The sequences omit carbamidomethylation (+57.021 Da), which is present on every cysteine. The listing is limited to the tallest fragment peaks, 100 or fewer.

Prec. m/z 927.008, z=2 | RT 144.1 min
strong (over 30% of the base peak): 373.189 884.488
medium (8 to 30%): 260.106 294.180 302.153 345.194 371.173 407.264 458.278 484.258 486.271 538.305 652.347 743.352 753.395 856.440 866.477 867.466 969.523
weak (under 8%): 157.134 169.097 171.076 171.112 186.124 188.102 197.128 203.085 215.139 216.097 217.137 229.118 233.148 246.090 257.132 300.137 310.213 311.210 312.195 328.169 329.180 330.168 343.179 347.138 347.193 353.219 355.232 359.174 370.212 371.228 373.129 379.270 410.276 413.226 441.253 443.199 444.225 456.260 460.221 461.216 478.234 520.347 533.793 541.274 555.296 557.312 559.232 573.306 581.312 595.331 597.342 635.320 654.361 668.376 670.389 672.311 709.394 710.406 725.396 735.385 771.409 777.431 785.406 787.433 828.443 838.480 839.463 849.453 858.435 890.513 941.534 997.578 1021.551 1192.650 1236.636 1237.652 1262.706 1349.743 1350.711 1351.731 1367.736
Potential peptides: {"IGMAIPAMAIPPVIMNTL": 0.99}
Mods: none; Molecular formula: C84H145N19O21S3; Theoretical neutral mass: 1852.0025 Da; Cleavages seen: 13 of 17; Taxon: Cricetulus griseus; Precursor neutral mass: 1852.001 Da; Specificity: one end was not made by the enzyme; Order not shown by the fragments: I1-G2, P6-A7, P12-V13, T17-L18
Interpreted peaks: 169.097 -> int(PA); 171.112 -> b2; 188.102 -> int(NT-CO); 197.128 -> int(PV); 203.085 -> int(MA); 215.139 -> y2-H2O; 216.097 -> int(NT); 233.148 -> y2; 246.090 -> int(MN); 260.106 -> int(GMA); 294.180 -> int(PPV); 300.137 -> int(PAM); 302.153 -> b3; 310.213 -> int(PVI); 329.180 -> y3-H2O; 330.168 -> y3-NH3; 345.194 -> a4; 347.138 -> int(MNT); 347.193 -> y3; 353.219 -> int(AIPA); 359.174 -> int(IMN); 371.173 -> int(PAMA); 373.189 -> b4; 407.264 -> int(IPPV); 441.253 -> int(PVIM); 458.278 -> a5; 460.221 -> y4-H2O; 478.234 -> y4; 484.258 -> int(PAMAI); 486.271 -> b5; 538.305 -> int(PPVIM); 555.296 -> int(PVIMN); 573.306 -> y5-H2O; 581.312 -> int(PAMAIP); 652.347 -> int(PPVIMN); 654.361 -> b7; 785.406 -> b8; 787.433 -> y7; 828.443 -> a9; 856.440 -> b9; 866.477 -> y8-H2O; 867.466 -> y8-NH3; 884.488 -> y8; 941.534 -> a10; 969.523 -> b10; 997.578 -> y9; 1262.706 -> b13; 1349.743 -> y13-H2O; 1350.711 -> y13-NH3; 1367.736 -> y13

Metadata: The sample material stems from Cricetulus griseus. Recorded for this sample: strain: CHO-K1 (monoclonal antibody producing); material: cells; medium: SFM-II; treatment: temperature shift to 31 °C. The digest was prepared with trypsin. Tandem mass spectra were obtained on Orbitrap Eclipse by means of HCD fragmentation.